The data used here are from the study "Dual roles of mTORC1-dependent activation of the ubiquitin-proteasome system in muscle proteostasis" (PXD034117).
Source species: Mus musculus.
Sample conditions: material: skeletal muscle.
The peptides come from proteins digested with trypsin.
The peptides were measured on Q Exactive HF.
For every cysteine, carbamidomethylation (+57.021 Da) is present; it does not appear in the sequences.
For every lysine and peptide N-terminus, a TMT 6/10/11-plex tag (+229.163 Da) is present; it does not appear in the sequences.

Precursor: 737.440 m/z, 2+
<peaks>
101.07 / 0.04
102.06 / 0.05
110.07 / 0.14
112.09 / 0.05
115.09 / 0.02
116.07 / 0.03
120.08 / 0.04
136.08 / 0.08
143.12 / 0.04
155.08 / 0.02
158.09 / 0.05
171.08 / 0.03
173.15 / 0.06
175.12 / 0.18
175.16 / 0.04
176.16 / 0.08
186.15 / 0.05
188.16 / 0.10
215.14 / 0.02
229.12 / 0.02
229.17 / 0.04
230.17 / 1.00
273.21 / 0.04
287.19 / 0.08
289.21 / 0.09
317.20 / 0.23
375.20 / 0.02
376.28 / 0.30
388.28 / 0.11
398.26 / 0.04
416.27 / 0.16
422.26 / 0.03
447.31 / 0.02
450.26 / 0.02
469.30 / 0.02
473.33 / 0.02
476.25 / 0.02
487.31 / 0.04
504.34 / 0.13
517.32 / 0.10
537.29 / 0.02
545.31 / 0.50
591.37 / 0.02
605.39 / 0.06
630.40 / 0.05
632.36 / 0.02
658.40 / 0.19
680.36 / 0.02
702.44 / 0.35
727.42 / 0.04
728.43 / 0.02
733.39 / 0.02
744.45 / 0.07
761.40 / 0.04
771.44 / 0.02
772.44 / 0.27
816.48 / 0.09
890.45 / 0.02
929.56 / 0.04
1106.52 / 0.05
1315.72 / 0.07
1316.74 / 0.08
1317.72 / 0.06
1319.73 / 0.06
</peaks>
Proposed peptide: SVELNPTQK, 99%
Molecular formula: C59[13C]8H114N14[15N]2O20
Explained intensity: 68%
Backbone bonds with an ion: 8 of 8
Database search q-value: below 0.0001
From protein: E3 SUMO-protein ligase RanBP2 (Ranbp2, Q9ERU9)
Position in protein: 86-94
Observed mass: 1472.865 Da
What each peak is:
101.07  imm. Q
102.06  imm. E
229.12  int VE
230.17  tag ion
289.21  a1+
317.20  b1+
376.28  y1+
388.28  a2+
398.26  b2-H2O+
416.27  b2+
487.31  y2-NH3+
504.34  y2+
517.32  a3+
545.31  b3+
605.39  y3+
630.40  a4+
658.40  b4+
702.44  y4+
728.43  parent-H2O++
744.45  a5+
772.44  b5+
816.48  y5+
929.56  y6+